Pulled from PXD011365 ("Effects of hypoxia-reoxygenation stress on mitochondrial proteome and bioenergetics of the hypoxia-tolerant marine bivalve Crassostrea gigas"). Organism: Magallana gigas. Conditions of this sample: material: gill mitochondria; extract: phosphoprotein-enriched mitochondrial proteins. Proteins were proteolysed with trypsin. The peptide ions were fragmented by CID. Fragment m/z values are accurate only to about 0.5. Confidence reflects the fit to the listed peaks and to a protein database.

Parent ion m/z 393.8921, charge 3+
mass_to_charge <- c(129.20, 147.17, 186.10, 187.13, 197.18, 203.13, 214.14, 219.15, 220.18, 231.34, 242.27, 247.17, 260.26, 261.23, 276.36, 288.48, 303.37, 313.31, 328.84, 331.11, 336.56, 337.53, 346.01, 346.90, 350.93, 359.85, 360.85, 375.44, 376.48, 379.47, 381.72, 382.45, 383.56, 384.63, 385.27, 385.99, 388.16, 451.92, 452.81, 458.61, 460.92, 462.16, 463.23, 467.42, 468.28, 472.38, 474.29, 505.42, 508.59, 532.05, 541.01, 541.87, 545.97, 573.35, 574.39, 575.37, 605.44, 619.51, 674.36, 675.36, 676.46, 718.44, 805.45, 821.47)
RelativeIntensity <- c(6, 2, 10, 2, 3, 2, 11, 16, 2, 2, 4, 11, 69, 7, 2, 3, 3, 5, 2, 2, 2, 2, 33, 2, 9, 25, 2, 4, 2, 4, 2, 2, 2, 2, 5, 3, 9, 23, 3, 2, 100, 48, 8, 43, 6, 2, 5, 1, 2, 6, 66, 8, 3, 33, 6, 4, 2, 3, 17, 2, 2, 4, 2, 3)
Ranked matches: {"VFKETLSDIK": "near certain"}
Modified residues: none | Molecular formula: C54H90N12O17 | Calculated mass: 1178.6547 Da | Share of listed intensity explained: 57% | Backbone bonds with an ion: 6 of 9 | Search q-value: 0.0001 | Neutral mass: 1178.654 Da
Matched peaks:
a2	219.15
b2	247.17
y2	260.26
b5++	303.37
b6-H2O++	350.93
b6++	359.85
parent-H2O+++	388.16
b8-H2O++	451.92
b8++	460.92
y8++	467.42
y9++	541.01
b5	605.44
y6	676.46
b6	718.44